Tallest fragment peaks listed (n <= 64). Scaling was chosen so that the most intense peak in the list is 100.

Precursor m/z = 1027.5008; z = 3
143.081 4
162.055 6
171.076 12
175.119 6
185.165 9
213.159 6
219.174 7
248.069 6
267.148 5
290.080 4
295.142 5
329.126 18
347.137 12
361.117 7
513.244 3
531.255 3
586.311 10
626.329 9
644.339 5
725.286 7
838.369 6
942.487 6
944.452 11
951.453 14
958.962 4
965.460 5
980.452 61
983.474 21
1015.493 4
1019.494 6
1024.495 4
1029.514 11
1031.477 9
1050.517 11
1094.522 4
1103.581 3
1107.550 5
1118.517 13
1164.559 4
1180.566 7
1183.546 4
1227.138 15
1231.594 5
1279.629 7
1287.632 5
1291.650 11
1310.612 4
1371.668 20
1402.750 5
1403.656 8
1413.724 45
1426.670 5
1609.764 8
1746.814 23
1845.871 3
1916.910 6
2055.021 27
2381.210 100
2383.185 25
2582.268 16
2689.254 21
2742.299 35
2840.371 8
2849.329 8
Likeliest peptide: VLYDAEISQIH[+15.9949]QSVTDTNVILSM[+15.9949]DNSR - doubtful, 35% or something unlisted - leaning, 65%
Neutral mass: 3079.481 Da
Assigned peaks: y1 at 175.119, y6 at 725.286, y7 at 838.369, y8 at 951.453, y9 at 1050.517, y10 at 1164.559, y18++ at 1031.477, b2 at 213.159, b9 at 1019.494, b17 at 1916.910, b17++ at 958.962, a2 at 185.165

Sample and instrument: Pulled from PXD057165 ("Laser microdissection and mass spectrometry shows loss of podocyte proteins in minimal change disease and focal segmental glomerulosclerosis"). The sample under study is from Homo sapiens. Protease: trypsin. Data acquired on Q Exactive.